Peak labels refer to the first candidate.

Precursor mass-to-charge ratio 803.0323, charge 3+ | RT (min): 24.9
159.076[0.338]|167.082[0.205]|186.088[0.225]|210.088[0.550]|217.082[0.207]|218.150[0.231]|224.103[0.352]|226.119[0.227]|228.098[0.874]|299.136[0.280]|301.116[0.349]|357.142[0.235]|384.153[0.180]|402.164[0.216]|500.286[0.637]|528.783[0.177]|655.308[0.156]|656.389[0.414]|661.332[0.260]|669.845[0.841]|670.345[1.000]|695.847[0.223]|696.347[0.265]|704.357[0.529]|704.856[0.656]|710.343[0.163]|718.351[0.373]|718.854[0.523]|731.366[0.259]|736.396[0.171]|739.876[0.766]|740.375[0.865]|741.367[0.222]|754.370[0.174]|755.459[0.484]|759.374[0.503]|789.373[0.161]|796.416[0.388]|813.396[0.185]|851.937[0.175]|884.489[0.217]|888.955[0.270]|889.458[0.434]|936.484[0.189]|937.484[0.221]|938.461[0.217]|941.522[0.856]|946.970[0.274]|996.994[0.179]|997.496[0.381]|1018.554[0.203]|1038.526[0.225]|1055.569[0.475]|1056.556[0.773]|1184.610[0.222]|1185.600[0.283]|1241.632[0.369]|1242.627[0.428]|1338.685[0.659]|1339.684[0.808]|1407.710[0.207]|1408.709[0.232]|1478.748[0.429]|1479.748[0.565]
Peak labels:
218.15	y2
500.29	y5
656.39	y6
755.46	y7
941.52	y9
1055.57	y10
1184.61	y11
1241.63	y12
1338.69	y13
669.85	y13++
159.08	b2
661.33	y13-NH3++
1407.71	y14-H3PO4
704.36	y14-H3PO4++
1478.75	y15-H3PO4
739.88	y15-H3PO4++
796.42	y16-H3PO4++
888.96	y18-H3PO4++
996.99	y20-H3PO4++
228.10	b3-H2O
299.14	b4-H2O
186.09	GQ internal
217.08	TD internal
301.12	DGQ internal
402.16	TDGQ internal
670.35	y13++ isotope
704.86	y14-H3PO4++ isotope
740.38	y15-H3PO4++ isotope
889.46	y18-H3PO4++ isotope
997.50	y20-H3PO4++ isotope
1242.63	y12 isotope
1339.68	y13 isotope
1408.71	y14-H3PO4 isotope
1479.75	y15-H3PO4 isotope
Candidates, best first:
* ASSATDGQLAS[Phospho]PGENGEVRPGQAK - 0.99
Elemental formula: C94H156N31O41P
Calculated mass: 2406.0813 Da
Precursor error: -2.6 ppm
Cleavages seen: 10 of 23
Protein match: Protein kinase C epsilon type (Prkce, P16054)
Protein positions: 378-401
Species: Mus musculus
Precursor neutral mass: 2406.075 Da
Stretches of unproven order: A1-S2, S3-S11, G16-E17, P20-Q22, A23-K24

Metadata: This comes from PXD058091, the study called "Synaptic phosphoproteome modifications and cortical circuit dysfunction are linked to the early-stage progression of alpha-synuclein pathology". Sample: Mus musculus. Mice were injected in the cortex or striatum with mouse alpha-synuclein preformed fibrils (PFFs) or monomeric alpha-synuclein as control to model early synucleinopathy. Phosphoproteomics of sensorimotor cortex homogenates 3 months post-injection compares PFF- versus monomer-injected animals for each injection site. Sample conditions: strain: C57; material: sensorimotor cortex homogenate; treatment: alpha-synuclein preformed fibrils; time: 3 months post-injection; extract: phosphopeptide enrichment (PolyMAC). The protease used was trypsin. Fragmentation was carried out by HCD, with Orbitrap Fusion Lumos as the instrument.